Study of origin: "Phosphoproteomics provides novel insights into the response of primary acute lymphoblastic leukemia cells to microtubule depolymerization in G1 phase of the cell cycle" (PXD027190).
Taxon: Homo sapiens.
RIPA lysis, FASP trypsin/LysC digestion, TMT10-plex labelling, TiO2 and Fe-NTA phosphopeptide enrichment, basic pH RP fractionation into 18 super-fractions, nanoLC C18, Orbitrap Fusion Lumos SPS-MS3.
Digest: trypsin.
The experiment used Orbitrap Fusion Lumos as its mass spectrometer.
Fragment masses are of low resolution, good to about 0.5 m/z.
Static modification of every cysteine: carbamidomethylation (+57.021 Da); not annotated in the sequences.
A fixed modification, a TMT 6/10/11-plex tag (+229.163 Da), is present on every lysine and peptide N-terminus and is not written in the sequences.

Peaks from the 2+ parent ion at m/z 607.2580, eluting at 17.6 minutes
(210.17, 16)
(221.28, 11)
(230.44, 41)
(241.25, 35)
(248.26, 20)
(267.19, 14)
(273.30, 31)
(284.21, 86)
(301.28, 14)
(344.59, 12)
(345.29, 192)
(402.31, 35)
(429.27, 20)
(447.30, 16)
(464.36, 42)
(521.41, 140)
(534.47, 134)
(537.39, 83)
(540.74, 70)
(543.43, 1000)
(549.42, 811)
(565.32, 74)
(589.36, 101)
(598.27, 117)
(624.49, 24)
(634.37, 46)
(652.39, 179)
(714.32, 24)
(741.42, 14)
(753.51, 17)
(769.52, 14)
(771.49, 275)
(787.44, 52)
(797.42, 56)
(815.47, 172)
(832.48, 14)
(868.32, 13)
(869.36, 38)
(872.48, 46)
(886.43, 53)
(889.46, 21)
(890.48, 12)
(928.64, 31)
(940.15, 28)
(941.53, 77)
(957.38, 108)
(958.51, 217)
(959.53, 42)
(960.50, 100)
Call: DGYSYGS[Phospho]R
P(correct): 99%
Close rivals: -
Monoisotopic mass: 1212.5015 Da; Precursor mass error: -0.1 ppm; Matched intensity: 32%; Backbone bonds with an ion: 6 of 7; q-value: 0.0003; Precursor neutral mass: 1212.501 Da; Residues the ladder does not order: S7-R8
Marked peaks: y3-H3PO4+ 301.28, b1+ 345.29, b2+ 402.31, y4-H3PO4+ 464.36, a3+ 537.39, b3+ 565.32, precursor-H2O++ 598.27, a4+ 624.49, b4-H2O+ 634.37, b4+ 652.39, y6-H3PO4+ 714.32, y7-H3PO4+ 771.49, a5+ 787.44, b5-H2O+ 797.42, b5+ 815.47, y7+ 869.36, b6+ 872.48, b7-H3PO4+ 941.53